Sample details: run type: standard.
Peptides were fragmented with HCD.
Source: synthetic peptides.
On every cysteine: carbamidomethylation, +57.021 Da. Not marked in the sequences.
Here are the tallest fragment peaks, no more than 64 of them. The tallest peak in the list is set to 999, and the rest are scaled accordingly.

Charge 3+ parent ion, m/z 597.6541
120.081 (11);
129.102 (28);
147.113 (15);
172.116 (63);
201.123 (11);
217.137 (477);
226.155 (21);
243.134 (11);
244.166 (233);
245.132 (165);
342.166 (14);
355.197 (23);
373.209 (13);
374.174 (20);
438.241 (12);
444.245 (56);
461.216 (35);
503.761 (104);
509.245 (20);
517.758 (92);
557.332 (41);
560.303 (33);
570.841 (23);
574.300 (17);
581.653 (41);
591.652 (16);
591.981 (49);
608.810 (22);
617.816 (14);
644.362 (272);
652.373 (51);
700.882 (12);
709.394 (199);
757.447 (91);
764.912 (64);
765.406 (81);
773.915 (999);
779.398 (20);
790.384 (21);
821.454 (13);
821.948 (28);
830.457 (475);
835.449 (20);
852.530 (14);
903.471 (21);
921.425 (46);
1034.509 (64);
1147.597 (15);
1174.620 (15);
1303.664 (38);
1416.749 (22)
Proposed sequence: MLENYRNLLSLAEPK 0.99
Mods: none; Precursor mass error: +0.5 ppm; Bonds covered: 13 of 14; Order not fixed by the main ion series: R6-N7
Ion assignments:
  129.102 y1-H2O
  147.113 y1
  201.123 internal-LS
  217.137 a2
  226.155 y2-H2O
  243.134 internal-LE
  244.166 y2
  245.132 b2
  355.197 y3-H2O
  373.209 y3
  374.174 b3
  444.245 y4
  461.216 b7++
  509.245 b8-NH3++
  517.758 b8++
  557.332 y5
  570.841 y10++
  574.300 b9++
  591.652 parent-H2O+++
  591.981 parent-NH3+++
  608.810 b10-H2O++
  617.816 b10++
  644.362 y6
  652.373 y11++
  709.394 y12++
  757.447 y7
  764.912 y13-H2O++
  765.406 y13-H2O++ isotope
  773.915 y13++
  821.454 y14-H2O++
  821.948 y14-NH3++
  830.457 y14++
  921.425 b7
  1034.509 b8
  1147.597 b9